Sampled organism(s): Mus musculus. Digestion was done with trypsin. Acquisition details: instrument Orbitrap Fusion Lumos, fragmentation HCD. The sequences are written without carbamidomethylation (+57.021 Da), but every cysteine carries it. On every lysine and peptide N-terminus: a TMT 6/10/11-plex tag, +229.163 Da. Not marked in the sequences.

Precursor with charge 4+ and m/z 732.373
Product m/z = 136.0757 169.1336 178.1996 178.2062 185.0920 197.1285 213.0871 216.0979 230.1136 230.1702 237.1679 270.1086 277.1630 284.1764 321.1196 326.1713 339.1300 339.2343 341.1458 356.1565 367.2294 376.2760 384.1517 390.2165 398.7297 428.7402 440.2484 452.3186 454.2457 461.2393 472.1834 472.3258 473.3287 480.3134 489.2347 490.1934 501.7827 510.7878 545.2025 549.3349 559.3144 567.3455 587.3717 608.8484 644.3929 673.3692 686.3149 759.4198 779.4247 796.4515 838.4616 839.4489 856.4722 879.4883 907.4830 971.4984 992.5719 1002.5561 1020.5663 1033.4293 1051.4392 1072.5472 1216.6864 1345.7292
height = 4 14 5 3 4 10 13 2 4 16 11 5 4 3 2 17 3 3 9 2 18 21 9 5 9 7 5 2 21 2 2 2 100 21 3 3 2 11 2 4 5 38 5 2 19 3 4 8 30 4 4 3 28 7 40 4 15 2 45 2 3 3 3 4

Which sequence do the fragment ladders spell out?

The precursor has m/z 732.373 and charge 4+, which gives a neutral mass of 2925.463 Da.

y ladder (C-terminus first), start = water + proton (19.018):
y1 376.2760: +357.2582 = K(+229.16)
y2 473.3287: +97.0527 = P
y3 587.3717: +114.0430 = N
y4 644.3929: +57.0212 = G
y5 759.4198: +115.0269 = D
y6 856.4722: +97.0524 = P
y7 971.4984: +115.0262 = D
y8 1072.5472: +101.0488 = T
Intact peptide (MH+) less the final y ion: 1853.92 = an unread stretch

b series, read from the N-terminus, starting from a proton (1.007):
b1 367.2294: +366.2221 = H with the terminal +229.16
b2 480.3134: +113.0840 = L/I
b3 567.3455: +87.0321 = S
b5 779.4247: +212.0792 = a gap that may be D + P (this step gives no order)
b6 907.4830: +128.0583 = Q
b7 1020.5663: +113.0833 = L/I
b9 1216.6864: +196.1201 = a gap that may be P + V (this step gives no order)
b10 1345.7292: +129.0428 = E

Given the precursor mass, the b ion at 1345.7292 and the y ion at 1072.5472 break bonds that are 509.20 apart: an unread stretch

Reading, N- to C-terminus: HLS<gap 212.0792>QL<gap 196.1201>E<gap 509.20>TDPDGNPK (unresolved stretches are given as masses). I and L are not distinguished.

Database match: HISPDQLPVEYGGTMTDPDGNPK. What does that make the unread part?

212.0792: PD, 212.080 by calculation
196.1201: PV, 196.121 by calculation
509.20: YGGTM, 509.194 by calculation
The whole peptide comes to 2925.458 Da, against 2925.463 measured.

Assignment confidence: high
Identified fragments: 136.0757 (immonium Y); 169.1336 (int. PV-CO); 185.0920 (int. SP); 197.1285 (int. PV); 213.0871 (int. PD); 216.0979 (int. GGT); 230.1702 (tag ion); 237.1679 (y2 2+); 270.1086 (int. PDG); 284.1764 (b3 2+); 326.1713 (int. PVE); 339.2343 (a1); 341.1458 (int. PDQ); 367.2294 (b1); 376.2760 (y1); 384.1517 (int. PDGN); 390.2165 (b5 2+); 428.7402 (y6 2+); 452.3186 (a2); 454.2457 (b6 2+); 473.3287 (y2); 480.3134 (b2); 489.2347 (int. PVEY); 501.7827 (b7-H2O 2+); 510.7878 (b7 2+); 549.3349 (b3-H2O); 559.3144 (b8 2+); 567.3455 (b3); 587.3717 (y3); 608.8484 (b9 2+); 644.3929 (y4); 673.3692 (b10 2+); 759.4198 (y5); 779.4247 (b5); 838.4616 (y6-H2O); 839.4489 (y6-NH3); 856.4722 (y6); 879.4883 (a6); 907.4830 (b6); 971.4984 (y7); 992.5719 (a7); 1002.5561 (b7-H2O); 1020.5663 (b7); 1072.5472 (y8); 1216.6864 (b9); 1345.7292 (b10)